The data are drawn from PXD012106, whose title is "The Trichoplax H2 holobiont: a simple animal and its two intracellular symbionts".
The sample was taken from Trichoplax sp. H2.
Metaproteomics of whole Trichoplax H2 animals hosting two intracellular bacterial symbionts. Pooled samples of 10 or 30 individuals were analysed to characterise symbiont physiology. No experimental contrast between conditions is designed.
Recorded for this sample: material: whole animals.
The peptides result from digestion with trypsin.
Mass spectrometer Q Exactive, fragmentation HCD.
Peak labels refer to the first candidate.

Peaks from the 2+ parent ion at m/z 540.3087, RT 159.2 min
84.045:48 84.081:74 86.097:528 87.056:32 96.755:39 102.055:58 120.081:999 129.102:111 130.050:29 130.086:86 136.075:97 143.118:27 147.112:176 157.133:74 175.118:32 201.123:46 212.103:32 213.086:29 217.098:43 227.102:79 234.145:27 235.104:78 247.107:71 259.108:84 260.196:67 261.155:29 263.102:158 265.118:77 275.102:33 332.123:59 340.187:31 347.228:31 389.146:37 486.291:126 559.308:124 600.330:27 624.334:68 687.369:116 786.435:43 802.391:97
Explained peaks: 147.112: y1 +K; 261.155: y2 +N; 624.334: y5 +SLY; 129.102: y1-H2O; 130.086: y1-NH3; 212.103: b2-H2O; 213.086: b2-NH3; 84.045: Q-NH3 immonium; 84.081: K-NH3 immonium; 86.097: L/I immonium; 87.056: N immonium; 136.075: Y immonium
Best hit: QTLISLYNK
Est. probability: 90%
Other possibilities: -
Mods: none | Elemental formula: C49H82N12O15 | Mass error: +0.5 ppm | Explained intensity: 33% | Cleavages seen: 3 of 8 | Measured neutral mass: 1078.603 Da | Residues whose order the peaks leave open: Q1-I4, S5-Y7